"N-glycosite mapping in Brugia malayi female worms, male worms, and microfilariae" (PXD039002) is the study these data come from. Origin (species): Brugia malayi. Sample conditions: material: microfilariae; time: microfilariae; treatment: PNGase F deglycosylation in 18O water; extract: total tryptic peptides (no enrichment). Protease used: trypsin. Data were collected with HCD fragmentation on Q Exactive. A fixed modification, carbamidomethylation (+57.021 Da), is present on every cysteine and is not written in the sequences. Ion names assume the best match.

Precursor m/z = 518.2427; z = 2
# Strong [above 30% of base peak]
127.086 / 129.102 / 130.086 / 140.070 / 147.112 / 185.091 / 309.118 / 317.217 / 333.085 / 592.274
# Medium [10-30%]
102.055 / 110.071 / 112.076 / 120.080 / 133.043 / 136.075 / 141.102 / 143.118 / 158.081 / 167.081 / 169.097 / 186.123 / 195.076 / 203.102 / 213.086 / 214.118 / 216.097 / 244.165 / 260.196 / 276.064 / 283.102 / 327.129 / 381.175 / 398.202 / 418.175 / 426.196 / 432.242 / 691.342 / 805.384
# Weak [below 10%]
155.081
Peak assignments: y1 (147.11); y2 (260.20); y3 (317.22); y4 (432.24); y5 (592.27); y6 (691.34); y7 (805.38); y1-18 (129.10); y1-17 (130.09); b2-18 (213.09); b3-18 (327.13); b4-18 (426.20); a1 (102.06); a2 (203.10); NV-28 internal (186.12); NV internal (214.12); TN internal (216.10); CD internal (276.06); CDG internal (333.09); immonium C(cam) (133.04)
Likeliest peptide: ETNVCDGIK
Confidence in the match: 99%
Modifications: only the fixed ones
Theoretical neutral mass: 1034.4703 Da
Error: +0.6 ppm
Intensity explained: 59%
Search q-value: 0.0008
Taxon: Brugia malayi
Measured neutral mass: 1034.471 Da
Order taken from the database: E1-T2